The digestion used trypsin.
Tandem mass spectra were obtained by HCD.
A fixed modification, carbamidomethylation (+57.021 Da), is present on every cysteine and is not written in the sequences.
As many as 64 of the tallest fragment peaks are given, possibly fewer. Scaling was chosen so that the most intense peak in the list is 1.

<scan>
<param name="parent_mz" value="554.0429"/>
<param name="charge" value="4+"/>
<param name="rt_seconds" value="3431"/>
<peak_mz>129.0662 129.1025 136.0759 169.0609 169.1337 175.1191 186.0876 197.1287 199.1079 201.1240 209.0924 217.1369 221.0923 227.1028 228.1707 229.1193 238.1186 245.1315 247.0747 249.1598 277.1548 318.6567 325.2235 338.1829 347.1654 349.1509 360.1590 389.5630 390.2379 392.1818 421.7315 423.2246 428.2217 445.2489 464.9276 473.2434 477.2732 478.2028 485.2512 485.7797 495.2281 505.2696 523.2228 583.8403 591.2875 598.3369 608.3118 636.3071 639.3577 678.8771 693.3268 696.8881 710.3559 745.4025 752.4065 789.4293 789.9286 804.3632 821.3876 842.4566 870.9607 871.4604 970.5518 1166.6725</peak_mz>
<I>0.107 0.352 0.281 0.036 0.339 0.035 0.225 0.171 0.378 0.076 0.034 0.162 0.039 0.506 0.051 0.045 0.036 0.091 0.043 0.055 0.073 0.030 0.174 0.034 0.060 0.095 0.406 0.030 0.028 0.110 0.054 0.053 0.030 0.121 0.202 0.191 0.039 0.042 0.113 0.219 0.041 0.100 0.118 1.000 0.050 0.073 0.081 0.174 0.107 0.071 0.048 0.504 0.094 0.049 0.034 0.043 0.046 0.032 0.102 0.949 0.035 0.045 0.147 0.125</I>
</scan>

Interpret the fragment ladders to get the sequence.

Neutral mass 2212.142 Da (precursor m/z 554.0429, 4+).

y ladder, read from the C-terminal end, beginning with water plus a proton (19.018):
y1 175.1191: +156.1013 = R
y2 338.1829: +163.0638 = Y
y3 485.2512: +147.0683 = F
y4 598.3369: +113.0857 = L/I
y5 745.4025: +147.0656 = F
y6 842.4566: +97.0541 = P
y7 970.5518: +128.0952 = K
y9 1166.6725: +196.1207 = possibly P + V (order not shown)
Intact peptide (MH+) less the final y ion: 1046.48 = an unassigned stretch

b ladder, read from the N-terminal end, beginning with a proton (1.007):
b2 245.1315: +244.1242 = possibly F + P, or L/I + M (order not shown)
b3 360.1590: +115.0275 = D
b4 473.2434: +113.0844 = L/I
b5 636.3071: +163.0637 = Y
b6 693.3268: +57.0197 = G
b7 821.3876: +128.0608 = Q

Across the two ladders, b 821.3876 to the complement of y 1166.6725: 226.10 = possibly E + P (order not shown)

Sequence with mass gaps: (244.1242 Da)DLYGQ(226.10 Da)(196.1207 Da)KPFLFYR. L is written for L/I.

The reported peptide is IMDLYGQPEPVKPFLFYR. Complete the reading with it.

Gap 244.1242 -> IM (244.125)
Gap 226.10 -> PE (226.095)
Gap 196.1207 -> PV (196.121)
Calculated mass 2212.139 Da; observed 2212.142 Da.

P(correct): 99%
Ion assignments: 175.1191 is y1 +R, 338.1829 is y2 +Y, 485.2512 is y3 +F, 598.3369 is y4 +L, 745.4025 is y5 +F, 842.4566 is y6 +P, 421.7315 is y6++, 970.5518 is y7 +K, 485.7797 is y7++, 1166.6725 is y9 +PV, 583.8403 is y9++, 389.5630 is y9+++, 696.8881 is y11++ +PE, 464.9276 is y11+++, 789.4293 is y13++ +GQ, 870.9607 is y14++ +Y, 245.1315 is b2 +IM, 360.1590 is b3 +D, 473.2434 is b4 +L, 636.3071 is b5 +Y, 693.3268 is b6 +G, 821.3876 is b7 +Q, 639.3577 is y10-H2O++, 752.4065 is y12-NH3++, 804.3632 is b7-NH3, 217.1369 is a2, 445.2489 is a4, 608.3118 is a5, 169.1337 is internal PV-CO, 186.0876 is internal GQ, 197.1287 is internal PV, 199.1079 is internal PE-CO, 201.1240 is internal DL-CO, 209.0924 is internal PE-H2O, 221.0923 is internal YG, 227.1028 is internal PE, 228.1707 is internal VK, 229.1193 is internal DL, 247.0747 is internal MD, 249.1598 is internal LY-CO, 277.1548 is internal LY, 325.2235 is internal PVK, 349.1509 is internal YGQ, 392.1818 is internal DLY, 423.2246 is internal PEPV, 523.2228 is internal MDLY, 136.0759 is Imm-Y, 789.9286 is y13++ 13C, 871.4604 is y14++ 13C